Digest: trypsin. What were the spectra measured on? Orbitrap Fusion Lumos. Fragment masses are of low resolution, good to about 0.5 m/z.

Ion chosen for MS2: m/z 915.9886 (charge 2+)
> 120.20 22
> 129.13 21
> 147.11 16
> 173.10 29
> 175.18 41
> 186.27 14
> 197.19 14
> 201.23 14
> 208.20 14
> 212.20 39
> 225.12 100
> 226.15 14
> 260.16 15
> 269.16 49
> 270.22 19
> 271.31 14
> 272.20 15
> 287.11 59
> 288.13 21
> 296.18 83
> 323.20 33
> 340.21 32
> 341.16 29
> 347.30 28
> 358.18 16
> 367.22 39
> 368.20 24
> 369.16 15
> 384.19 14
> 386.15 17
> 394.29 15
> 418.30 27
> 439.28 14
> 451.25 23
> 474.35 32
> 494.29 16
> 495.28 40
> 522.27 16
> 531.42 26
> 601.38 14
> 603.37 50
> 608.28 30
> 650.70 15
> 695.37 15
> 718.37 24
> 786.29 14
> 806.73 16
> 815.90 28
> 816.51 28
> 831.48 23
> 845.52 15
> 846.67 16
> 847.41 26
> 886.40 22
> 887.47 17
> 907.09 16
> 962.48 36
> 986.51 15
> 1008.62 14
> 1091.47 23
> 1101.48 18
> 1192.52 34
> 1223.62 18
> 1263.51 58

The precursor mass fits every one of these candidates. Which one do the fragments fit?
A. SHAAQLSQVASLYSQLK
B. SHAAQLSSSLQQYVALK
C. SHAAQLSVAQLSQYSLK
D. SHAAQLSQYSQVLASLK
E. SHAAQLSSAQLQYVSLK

Option D. In terms of matched b and y ions, the counts are 11 for A, 11 for B, 11 for C, 18 for D and 11 for E.

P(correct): 0.99
Peak labels: y1 +K = 147.11, y2 +L = 260.16, y3 +S = 347.30, y4 +A = 418.30, y5 +L = 531.42, y8 +SQV = 845.52, y9 +Y = 1008.62, y11 +SQ = 1223.62, b2 +SH = 225.12, b3 +A = 296.18, b4 +A = 367.22, b5 +Q = 495.28, b6 +L = 608.28, b7 +S = 695.37, b9 +QY = 986.51, b11++ +SQ = 601.38, y1-H2O = 129.13, a2 = 197.19, p-H2O++ = 907.09